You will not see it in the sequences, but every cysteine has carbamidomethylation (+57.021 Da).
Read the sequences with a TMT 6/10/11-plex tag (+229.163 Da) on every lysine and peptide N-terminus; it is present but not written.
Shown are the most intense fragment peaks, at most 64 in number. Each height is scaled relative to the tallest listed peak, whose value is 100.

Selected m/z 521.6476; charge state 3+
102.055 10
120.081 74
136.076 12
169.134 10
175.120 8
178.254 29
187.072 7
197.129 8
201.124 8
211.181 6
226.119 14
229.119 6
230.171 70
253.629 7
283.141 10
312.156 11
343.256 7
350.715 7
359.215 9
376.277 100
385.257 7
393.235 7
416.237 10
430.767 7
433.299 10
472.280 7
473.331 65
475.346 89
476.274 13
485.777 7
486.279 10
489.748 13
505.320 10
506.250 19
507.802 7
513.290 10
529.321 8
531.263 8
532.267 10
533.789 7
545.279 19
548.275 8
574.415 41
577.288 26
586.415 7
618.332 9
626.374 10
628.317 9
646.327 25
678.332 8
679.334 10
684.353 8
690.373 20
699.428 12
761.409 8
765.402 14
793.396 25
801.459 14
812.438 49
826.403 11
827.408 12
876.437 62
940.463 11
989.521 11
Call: M(+15.99)EALADIVVK (very high)
Elemental formula: C64[13C]8H125N13[15N]2O20S
Cleavages seen: 8 of 9
Precursor neutral mass: 1561.921 Da
Fragment ions: 102.055 imm(E) | 230.171 tag ion | 376.277 y1 | 475.346 y2 | 506.250 b2 | 513.290 b3-CH4SO | 574.415 y3 | 577.288 b3 | 626.374 b4-CH4SO | 690.373 b4 | 761.409 b5 | 812.438 b6-CH4SO | 876.437 b6 | 989.521 b7

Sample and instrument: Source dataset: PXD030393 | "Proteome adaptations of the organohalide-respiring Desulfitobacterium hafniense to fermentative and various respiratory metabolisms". Species: Desulfitobacterium hafniense DCB-2. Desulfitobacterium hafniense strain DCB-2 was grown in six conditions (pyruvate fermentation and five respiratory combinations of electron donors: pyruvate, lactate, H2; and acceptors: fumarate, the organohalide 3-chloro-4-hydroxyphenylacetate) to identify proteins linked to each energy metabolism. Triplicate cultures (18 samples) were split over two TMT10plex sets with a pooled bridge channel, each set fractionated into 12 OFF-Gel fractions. Recorded for this sample: strain: DCB-2; material: cells; extract: OFF-Gel peptide fraction; fraction: 01. The peptides come from proteins digested with trypsin. Acquired on Orbitrap Fusion Lumos with HCD.